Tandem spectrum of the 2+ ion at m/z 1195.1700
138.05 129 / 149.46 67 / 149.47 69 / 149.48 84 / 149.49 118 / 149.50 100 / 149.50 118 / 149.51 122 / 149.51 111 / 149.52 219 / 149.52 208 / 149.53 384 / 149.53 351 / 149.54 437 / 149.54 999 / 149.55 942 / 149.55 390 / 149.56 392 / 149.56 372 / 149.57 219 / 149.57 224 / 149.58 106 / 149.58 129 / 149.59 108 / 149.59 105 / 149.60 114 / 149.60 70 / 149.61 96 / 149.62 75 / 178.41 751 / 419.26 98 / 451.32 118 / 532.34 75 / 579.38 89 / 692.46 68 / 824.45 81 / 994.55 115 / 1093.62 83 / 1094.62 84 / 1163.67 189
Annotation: 451.32 y1; 579.38 y2; 692.46 y3; 419.26 b1; 532.34 b2; 824.45 b4; 994.55 b6; 1093.62 b7; 1094.62 b7 M+1
First choice: (+304.21)-NLYEGLVM(+15.99)TEVQIQK(+304.21) (prob. 90%)
Mods: a TMTpro tag on the N-terminus, oxidation on M8 and a TMTpro tag on K15 | Molecular formula: C94[13C]14H179N21[15N]4O32S | Monoisotopic mass: 2388.3220 Da | Backbone bonds with an ion: 8 of 14 | From protein: GrpE protein homolog 1, mitochondrial (GRPEL1, Q9HAV7) | Protein positions: 139-153 | Species: Homo sapiens

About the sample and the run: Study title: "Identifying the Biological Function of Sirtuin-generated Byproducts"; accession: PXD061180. Sample origin: Homo sapiens. The sample: strain: HCT116; material: cell lysate; extract: soluble fraction after 48-58 °C heat gradient; multiplexed treatments: water control, O-acetyl-ADP-ribose, ADP-ribose, nicotinamide, NAD, AMP (1 mM each). The digesting enzyme was trypsin. Recorded with HCD fragmentation (instrument: Orbitrap Fusion Lumos).